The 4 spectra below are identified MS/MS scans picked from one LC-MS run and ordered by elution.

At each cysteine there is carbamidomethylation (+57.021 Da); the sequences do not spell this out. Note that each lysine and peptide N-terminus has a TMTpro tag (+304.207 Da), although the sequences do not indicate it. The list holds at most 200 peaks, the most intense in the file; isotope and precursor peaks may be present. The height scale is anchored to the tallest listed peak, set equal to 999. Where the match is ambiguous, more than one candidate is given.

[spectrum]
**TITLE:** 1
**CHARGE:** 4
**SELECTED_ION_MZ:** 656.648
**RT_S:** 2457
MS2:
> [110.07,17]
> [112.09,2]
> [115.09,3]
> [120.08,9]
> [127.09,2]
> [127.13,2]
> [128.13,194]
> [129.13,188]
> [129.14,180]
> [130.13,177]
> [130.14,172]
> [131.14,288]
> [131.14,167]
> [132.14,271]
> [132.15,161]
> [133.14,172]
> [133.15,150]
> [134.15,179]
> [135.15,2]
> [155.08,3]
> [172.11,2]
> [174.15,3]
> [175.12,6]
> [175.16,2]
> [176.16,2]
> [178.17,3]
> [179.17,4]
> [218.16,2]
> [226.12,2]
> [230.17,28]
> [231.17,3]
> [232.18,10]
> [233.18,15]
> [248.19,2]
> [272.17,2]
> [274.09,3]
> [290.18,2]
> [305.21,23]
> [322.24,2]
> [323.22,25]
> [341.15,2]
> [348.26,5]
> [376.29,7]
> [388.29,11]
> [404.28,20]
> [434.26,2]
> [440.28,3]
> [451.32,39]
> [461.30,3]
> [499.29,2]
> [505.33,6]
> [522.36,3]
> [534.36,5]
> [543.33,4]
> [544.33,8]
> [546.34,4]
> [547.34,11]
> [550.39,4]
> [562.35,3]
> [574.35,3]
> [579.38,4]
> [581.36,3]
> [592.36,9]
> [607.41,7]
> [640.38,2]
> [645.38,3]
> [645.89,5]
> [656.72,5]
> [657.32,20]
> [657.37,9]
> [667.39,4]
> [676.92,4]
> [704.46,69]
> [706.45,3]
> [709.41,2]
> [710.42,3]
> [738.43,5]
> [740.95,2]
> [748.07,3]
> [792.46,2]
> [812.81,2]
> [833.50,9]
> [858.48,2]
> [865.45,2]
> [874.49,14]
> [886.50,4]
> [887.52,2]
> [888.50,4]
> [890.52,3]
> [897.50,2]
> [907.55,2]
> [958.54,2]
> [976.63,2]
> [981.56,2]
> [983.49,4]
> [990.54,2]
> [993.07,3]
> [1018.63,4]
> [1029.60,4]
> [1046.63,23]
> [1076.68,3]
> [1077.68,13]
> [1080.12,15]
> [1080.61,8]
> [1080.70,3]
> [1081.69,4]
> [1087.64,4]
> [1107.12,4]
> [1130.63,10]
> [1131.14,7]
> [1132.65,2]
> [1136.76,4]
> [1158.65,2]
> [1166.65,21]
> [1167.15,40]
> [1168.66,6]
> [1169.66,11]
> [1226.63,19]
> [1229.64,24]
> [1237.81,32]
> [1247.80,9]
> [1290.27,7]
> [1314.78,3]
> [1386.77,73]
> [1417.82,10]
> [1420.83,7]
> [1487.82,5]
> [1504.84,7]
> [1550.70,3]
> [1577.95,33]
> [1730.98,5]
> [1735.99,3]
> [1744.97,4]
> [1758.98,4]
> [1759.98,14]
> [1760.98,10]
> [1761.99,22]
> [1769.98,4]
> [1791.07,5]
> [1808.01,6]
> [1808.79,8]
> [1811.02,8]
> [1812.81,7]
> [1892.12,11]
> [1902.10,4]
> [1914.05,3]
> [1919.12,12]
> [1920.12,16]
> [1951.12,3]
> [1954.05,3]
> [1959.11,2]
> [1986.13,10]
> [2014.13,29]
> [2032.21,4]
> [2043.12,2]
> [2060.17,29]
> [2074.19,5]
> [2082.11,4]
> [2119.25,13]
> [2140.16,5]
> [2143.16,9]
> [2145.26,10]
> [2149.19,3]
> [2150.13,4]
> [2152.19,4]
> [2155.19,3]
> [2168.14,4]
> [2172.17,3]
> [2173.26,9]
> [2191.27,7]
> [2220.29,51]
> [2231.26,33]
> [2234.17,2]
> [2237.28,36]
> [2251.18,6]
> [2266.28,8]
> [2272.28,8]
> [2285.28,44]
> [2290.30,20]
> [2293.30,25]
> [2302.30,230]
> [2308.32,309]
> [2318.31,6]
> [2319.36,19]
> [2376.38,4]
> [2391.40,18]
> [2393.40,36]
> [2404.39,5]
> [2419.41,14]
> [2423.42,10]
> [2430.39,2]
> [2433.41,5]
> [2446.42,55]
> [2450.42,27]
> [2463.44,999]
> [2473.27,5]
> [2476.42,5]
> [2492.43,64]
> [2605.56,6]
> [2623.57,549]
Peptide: VTSLQGRPQDTKPGVK, high, 90%
Backbone bonds with an ion: 15 of 15
What each peak is: y(1) 451.32; y(2) 550.39; y(3) 607.41; y(4) 704.46; y(5) 1136.76; y(6) 1237.81; y(7)^2 676.92; y(8)^2 740.95; y(9) 1577.95; y(11) 1791.07; y(12) 1919.12; y(12)^3 640.38; y(13) 2032.21; y(14) 2119.25; y(15) 2220.29; b(1) 404.28; b(2) 505.33; b(3) 592.36; b(5) 833.50; b(6) 890.52; b(7) 1046.63; b(10) 1386.77; b(11) 1487.82; b(12) 1920.12; b(14) 2074.19; b(15) 2173.26; y(11)-NH3^2 887.52; b(3)-H2O 574.35; b(7)-NH3 1029.60; b(12)-H2O 1902.10; a(1) 376.29; a(7) 1018.63; a(12) 1892.12; a(15) 2145.26; parent 2623.57; immonium R-NH3 112.09; tag ion 305.21; tag reporter 127.13; tag reporter 128.13; tag reporter 129.13; tag reporter 129.14; tag reporter 130.13; tag reporter 130.14; tag reporter 131.14; tag reporter 131.14; tag reporter 132.14; tag reporter 132.15; tag reporter 133.14; tag reporter 133.15; tag reporter 134.15; tag reporter 135.15

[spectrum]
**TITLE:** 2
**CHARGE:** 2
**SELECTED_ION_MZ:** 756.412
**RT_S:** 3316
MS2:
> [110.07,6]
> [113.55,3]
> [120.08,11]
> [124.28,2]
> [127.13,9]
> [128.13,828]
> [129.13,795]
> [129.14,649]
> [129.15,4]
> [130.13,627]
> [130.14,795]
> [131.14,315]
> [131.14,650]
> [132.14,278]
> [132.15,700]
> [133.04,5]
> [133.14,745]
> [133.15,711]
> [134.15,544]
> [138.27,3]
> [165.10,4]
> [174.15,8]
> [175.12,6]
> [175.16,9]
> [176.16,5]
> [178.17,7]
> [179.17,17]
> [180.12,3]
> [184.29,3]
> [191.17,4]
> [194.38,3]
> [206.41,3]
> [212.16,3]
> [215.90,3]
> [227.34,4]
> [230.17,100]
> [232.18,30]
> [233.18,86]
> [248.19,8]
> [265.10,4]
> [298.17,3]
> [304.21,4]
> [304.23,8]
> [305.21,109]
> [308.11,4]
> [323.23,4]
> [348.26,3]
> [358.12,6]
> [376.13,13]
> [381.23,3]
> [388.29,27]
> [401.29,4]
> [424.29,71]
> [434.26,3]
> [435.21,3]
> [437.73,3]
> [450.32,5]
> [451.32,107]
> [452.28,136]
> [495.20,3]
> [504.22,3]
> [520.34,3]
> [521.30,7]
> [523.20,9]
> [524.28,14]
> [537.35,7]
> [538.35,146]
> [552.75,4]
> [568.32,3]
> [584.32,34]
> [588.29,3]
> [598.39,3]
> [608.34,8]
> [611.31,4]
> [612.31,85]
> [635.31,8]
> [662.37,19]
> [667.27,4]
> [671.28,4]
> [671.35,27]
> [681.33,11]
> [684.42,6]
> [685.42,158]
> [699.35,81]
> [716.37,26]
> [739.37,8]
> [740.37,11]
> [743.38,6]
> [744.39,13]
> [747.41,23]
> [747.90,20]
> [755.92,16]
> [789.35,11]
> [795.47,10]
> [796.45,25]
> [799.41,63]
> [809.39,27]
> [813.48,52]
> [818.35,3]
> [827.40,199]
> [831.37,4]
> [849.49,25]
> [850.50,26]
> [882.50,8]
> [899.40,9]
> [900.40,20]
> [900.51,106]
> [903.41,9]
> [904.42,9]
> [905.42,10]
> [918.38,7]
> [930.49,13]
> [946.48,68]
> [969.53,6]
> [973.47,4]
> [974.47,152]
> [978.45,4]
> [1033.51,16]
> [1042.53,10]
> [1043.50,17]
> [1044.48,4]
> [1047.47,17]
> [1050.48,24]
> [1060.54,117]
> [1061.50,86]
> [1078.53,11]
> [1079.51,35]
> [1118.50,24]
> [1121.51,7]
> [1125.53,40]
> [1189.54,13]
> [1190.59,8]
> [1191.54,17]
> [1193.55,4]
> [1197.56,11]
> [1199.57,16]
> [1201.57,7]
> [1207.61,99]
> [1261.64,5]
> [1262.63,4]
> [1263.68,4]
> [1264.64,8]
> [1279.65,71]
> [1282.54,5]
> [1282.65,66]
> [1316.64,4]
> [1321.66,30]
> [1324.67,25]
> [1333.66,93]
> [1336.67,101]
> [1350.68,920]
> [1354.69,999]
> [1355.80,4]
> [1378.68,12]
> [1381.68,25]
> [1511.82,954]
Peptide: FCSQFSK, very high, 99%
Backbone bonds with an ion: 6 of 6
What each peak is: y(1) 451.32; y(2) 538.35; y(3) 685.42; y(4) 813.48; y(5) 900.51; y(6) 1060.54; b(1) 452.28; b(2) 612.31; b(3) 699.35; b(4) 827.40; b(5) 974.47; b(6) 1061.50; y(2)-H2O 520.34; y(4)-H2O 795.47; y(4)-NH3 796.45; y(5)-H2O 882.50; y(6)-H2O 1042.53; b(3)-H2O 681.33; b(4)-H2O 809.39; b(6)-H2O 1043.50; b(6)-NH3 1044.48; a(1) 424.29; a(2) 584.32; a(3) 671.35; a(4) 799.41; a(5) 946.48; a(6) 1033.51; parent-H2O^2 747.41; parent-NH3^2 747.90; parent 1511.82; int CSQ-H2O 358.12; int CSQ 376.13; int CSQF 523.20; immonium F 120.08; immonium C(cam) 133.04; tag ion 305.21; tag reporter 127.13; tag reporter 128.13; tag reporter 129.13; tag reporter 129.14; tag reporter 130.13; tag reporter 130.14; tag reporter 131.14; tag reporter 131.14; tag reporter 132.14; tag reporter 132.15; tag reporter 133.14; tag reporter 133.15; tag reporter 134.15

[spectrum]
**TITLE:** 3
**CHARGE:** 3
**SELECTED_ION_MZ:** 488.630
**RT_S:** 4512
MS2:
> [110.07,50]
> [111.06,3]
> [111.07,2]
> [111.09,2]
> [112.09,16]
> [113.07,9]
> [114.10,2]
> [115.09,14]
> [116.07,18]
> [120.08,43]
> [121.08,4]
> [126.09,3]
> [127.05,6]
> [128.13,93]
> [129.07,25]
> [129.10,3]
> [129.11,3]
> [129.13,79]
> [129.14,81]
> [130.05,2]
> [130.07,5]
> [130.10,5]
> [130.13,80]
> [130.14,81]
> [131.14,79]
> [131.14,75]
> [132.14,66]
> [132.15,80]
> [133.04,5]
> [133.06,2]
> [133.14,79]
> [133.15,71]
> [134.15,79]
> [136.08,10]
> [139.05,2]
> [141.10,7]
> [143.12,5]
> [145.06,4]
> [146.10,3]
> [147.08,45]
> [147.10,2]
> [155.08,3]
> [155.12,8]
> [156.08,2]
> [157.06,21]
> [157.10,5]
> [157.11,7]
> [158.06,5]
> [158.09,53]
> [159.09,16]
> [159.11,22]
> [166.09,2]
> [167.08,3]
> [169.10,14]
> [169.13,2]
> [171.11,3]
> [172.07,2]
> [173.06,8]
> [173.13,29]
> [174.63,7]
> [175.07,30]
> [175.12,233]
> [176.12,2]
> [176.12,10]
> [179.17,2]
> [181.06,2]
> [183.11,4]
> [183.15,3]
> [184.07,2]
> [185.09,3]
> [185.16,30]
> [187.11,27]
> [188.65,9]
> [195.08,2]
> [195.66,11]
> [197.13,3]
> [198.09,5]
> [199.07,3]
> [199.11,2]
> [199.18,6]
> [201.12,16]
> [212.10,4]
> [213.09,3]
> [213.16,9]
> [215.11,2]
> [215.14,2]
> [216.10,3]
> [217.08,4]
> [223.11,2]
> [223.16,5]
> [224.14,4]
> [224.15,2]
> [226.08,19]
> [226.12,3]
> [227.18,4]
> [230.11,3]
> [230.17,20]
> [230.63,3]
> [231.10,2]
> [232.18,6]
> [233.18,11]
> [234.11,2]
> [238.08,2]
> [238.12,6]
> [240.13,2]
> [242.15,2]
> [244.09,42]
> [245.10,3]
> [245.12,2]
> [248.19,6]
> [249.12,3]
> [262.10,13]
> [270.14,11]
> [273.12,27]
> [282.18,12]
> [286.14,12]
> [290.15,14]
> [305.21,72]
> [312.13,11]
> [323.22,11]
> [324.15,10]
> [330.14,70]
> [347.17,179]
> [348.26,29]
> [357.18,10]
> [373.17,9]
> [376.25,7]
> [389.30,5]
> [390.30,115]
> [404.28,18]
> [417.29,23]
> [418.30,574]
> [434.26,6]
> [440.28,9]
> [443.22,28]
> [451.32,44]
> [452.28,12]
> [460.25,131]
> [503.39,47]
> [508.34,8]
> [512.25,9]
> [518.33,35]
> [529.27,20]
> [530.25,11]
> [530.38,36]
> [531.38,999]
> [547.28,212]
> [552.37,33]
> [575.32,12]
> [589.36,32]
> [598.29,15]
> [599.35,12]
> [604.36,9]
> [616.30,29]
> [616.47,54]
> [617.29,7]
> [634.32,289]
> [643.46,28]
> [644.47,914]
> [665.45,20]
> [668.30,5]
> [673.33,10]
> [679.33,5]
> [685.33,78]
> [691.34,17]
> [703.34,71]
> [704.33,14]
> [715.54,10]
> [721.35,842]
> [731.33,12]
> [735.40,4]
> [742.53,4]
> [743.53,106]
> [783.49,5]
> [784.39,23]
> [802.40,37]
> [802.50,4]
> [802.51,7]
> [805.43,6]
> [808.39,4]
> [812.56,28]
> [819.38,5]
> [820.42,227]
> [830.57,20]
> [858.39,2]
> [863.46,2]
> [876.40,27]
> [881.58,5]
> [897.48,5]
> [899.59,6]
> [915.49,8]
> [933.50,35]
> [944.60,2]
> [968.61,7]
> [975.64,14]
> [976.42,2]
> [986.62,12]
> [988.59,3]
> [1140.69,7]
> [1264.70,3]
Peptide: IILVSSSLGDR, very high, 99%
Backbone bonds with an ion: 10 of 10
What each peak is: y(1) 175.12; y(2) 290.15; y(3) 347.17; y(4) 460.25; y(4)^2 230.63; y(5) 547.28; y(6) 634.32; y(7) 721.35; y(8) 820.42; y(9) 933.50; b(1) 418.30; b(2) 531.38; b(3) 644.47; b(4) 743.53; b(5) 830.57; y(1)-H2O 157.11; y(1)-NH3 158.09; y(2)-NH3 273.12; y(3)-NH3 330.14; y(4)-NH3 443.22; y(5)-H2O 529.27; y(5)-NH3 530.25; y(6)-H2O 616.30; y(6)-NH3 617.29; y(7)-H2O 703.34; y(7)-NH3 704.33; y(8)-H2O 802.40; y(9)-H2O 915.49; b(5)-H2O 812.56; b(6)-H2O 899.59; b(7)-H2O 986.62; a(1) 390.30; a(2) 503.39; a(3) 616.47; a(4) 715.54; int LG-CO 143.12; int GD-CO 145.06; int SS-CO 147.08; int SS-H2O 157.06; int VS-CO 159.11; int VS-H2O 169.10; int LG 171.11; int GD 173.06; int SL-CO 173.13; int SS 175.07; int SL-H2O 183.11; int LV-CO 185.16; int VS 187.11; int IL-CO 199.18; int SL 201.12; int LV 213.16; int IL 227.18; int SSS-H2O 244.09; int SSS 262.10; int LGD 286.14; int SLGD 373.17; immonium R-NH3 112.09; immonium R 129.11; tag ion 305.21; tag reporter 128.13; tag reporter 129.13; tag reporter 129.14; tag reporter 130.13; tag reporter 130.14; tag reporter 131.14; tag reporter 131.14; tag reporter 132.14; tag reporter 132.15; tag reporter 133.14; tag reporter 133.15; tag reporter 134.15; y(1)+i 176.12; int SSS-H2O+i 245.10

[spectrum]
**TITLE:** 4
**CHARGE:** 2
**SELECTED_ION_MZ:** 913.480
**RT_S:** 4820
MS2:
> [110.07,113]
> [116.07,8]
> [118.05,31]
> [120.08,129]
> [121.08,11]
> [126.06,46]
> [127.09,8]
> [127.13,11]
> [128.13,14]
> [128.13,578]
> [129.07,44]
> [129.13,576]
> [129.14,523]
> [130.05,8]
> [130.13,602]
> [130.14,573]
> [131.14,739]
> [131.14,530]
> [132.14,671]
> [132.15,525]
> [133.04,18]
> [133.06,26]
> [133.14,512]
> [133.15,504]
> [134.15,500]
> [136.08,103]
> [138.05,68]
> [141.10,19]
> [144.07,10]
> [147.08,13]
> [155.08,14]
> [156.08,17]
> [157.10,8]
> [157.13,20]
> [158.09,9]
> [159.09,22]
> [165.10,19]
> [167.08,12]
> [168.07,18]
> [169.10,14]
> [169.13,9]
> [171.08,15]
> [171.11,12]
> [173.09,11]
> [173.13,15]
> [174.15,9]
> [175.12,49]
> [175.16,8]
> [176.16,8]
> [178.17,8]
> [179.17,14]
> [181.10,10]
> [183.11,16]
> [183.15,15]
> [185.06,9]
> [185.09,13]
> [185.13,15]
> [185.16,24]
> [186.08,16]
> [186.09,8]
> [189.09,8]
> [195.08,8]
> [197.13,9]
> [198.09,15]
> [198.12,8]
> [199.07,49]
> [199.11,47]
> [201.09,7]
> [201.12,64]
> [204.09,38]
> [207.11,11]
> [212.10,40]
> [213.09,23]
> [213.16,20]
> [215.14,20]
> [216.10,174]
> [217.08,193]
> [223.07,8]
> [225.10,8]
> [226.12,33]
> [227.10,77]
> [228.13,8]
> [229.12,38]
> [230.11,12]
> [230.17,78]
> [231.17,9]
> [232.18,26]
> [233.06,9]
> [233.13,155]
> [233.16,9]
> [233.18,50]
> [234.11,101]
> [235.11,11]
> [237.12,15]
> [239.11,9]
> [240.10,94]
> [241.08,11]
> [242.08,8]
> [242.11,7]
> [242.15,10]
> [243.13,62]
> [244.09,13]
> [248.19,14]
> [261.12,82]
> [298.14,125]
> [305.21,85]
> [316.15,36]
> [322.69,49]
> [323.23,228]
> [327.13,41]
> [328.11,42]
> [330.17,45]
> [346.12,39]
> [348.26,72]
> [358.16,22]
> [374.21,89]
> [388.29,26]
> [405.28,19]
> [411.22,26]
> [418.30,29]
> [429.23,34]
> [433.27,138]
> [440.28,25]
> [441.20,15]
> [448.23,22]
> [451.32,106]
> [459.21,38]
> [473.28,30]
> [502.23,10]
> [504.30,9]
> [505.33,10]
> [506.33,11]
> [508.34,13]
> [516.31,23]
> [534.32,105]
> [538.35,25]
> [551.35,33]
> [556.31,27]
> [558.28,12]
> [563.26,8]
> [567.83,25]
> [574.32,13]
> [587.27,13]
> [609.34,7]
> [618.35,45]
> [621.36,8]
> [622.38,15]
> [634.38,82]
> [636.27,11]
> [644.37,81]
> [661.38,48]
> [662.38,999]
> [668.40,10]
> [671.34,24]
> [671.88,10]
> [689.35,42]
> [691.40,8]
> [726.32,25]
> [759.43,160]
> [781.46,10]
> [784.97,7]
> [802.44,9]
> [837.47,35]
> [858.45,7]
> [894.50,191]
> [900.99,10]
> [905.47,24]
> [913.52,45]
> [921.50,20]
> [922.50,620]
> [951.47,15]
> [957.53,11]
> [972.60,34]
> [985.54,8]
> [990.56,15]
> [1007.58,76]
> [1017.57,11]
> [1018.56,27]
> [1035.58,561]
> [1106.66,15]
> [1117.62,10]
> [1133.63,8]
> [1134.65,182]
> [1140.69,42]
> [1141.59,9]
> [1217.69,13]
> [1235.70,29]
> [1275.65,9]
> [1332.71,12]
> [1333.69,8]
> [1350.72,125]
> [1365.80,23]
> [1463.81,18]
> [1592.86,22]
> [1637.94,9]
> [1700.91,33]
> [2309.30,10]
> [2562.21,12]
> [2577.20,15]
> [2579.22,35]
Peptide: QTQPYLVTDLEQS, very high, 99%
Backbone bonds with an ion: 11 of 12
What each peak is: y(2) 234.11; b(1) 433.27; b(2) 534.32; b(3) 662.38; b(4) 759.43; b(5) 922.50; b(6) 1035.58; b(7) 1134.65; b(8) 1235.70; b(9) 1350.72; b(10) 1463.81; b(11) 1592.86; y(2)-H2O 216.10; y(2)-NH3 217.08; y(3)-NH3 346.12; y(4)-NH3 459.21; b(2)-H2O 516.31; b(3)-H2O 644.37; b(5)-NH3 905.47; b(6)-H2O 1017.57; b(6)-NH3 1018.56; b(7)-NH3 1117.62; b(8)-H2O 1217.69; b(9)-H2O 1332.71; b(9)-NH3 1333.69; a(1) 405.28; a(2) 506.33; a(3) 634.38; a(5) 894.50; a(6) 1007.58; a(7) 1106.66; int VT-CO 173.13; int VT-H2O 183.11; int LV-CO 185.16; int QP-CO 198.12; int VT 201.12; int TQ-H2O 212.10; int LV 213.16; int LE-CO 215.14; int QP 226.12; int DL 229.12; int TQ 230.11; int PY-CO 233.13; int LE 243.13; int PY 261.12; int VTD-H2O 298.14; int VTD 316.15; int TDL 330.17; int DLE 358.16; int PYL 374.21; int LVTD 429.23; int PYLV 473.28; int PYLVT 574.32; int PYLVTD 689.35; immonium Y 136.08; tag ion 305.21; tag reporter 127.13; tag reporter 128.13; tag reporter 128.13; tag reporter 129.13; tag reporter 129.14; tag reporter 130.13; tag reporter 130.14; tag reporter 131.14; tag reporter 131.14; tag reporter 132.14; tag reporter 132.15; tag reporter 133.14; tag reporter 133.15; tag reporter 134.15

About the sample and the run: This sample is of Rattus norvegicus origin. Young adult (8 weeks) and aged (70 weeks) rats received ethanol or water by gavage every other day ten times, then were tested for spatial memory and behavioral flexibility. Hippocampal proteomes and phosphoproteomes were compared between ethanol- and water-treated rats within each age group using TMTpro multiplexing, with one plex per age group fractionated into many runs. Sample details: material: hippocampus; time: aged (70 weeks old at start); tmt mix: ethanol gavage and water gavage rats; fraction: 16. The proteins were cleaved with trypsin. Analysis was carried out on Q Exactive HF.